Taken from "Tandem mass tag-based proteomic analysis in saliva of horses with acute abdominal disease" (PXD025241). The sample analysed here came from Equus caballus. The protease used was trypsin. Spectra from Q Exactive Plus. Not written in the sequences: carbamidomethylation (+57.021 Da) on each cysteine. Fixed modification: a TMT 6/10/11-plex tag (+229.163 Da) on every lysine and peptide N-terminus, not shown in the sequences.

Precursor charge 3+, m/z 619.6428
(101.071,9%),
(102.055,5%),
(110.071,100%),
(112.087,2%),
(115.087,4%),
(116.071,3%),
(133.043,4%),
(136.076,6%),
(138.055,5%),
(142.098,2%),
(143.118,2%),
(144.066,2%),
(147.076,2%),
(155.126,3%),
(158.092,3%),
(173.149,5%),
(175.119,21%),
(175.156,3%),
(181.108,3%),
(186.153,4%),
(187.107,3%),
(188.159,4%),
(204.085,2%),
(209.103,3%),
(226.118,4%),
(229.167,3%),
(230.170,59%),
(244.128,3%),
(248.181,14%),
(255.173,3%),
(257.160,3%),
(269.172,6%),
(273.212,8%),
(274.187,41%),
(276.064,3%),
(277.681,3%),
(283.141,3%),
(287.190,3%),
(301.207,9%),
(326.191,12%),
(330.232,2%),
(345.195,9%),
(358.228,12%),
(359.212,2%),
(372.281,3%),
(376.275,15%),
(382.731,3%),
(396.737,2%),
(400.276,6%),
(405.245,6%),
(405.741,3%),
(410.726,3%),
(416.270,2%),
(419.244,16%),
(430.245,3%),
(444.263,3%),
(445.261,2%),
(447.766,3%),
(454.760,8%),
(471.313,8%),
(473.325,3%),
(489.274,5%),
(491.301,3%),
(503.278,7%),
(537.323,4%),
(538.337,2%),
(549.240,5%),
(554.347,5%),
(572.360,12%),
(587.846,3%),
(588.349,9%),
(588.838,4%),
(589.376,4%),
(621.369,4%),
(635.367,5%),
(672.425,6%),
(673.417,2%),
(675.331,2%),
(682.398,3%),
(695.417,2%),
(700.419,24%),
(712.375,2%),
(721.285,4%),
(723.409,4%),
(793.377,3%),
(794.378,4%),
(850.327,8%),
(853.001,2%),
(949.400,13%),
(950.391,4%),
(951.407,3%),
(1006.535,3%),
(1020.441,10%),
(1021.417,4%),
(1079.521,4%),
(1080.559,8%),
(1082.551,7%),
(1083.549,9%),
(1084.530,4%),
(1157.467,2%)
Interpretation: QLTQHAVEGDCDVR - firm
Theoretical neutral mass: 1855.9050 Da
Error: +0.9 ppm
Bond coverage: 11 of 13
From protein: Alpha-2-HS-glycoprotein (AHSG, A0A5F5Q0V8)
Location: 103-116
Order not fixed by the main ion series: G9-D10, C11-D12
Peak assignments: imm. Q (101.07), imm. E (102.06), imm. H (110.07), imm. R-NH3 (112.09), imm. C(cam) (133.04), y1-NH3 (158.09), y1 (175.12), internal HA-CO (181.11), internal HA (209.10), cleaved tag (230.17), y2-NH3 (257.16), y2 (274.19), internal DC (276.06), a1 (330.23), b1 (358.23), b5-NH3^2 (410.73), b5^2 (419.24), b6^2 (454.76), b2 (471.31), y4 (549.24), b3-H2O (554.35), b3 (572.36), a4 (672.43), b4 (700.42), y6 (721.29), y7 (850.33), y8 (949.40), y9 (1020.44)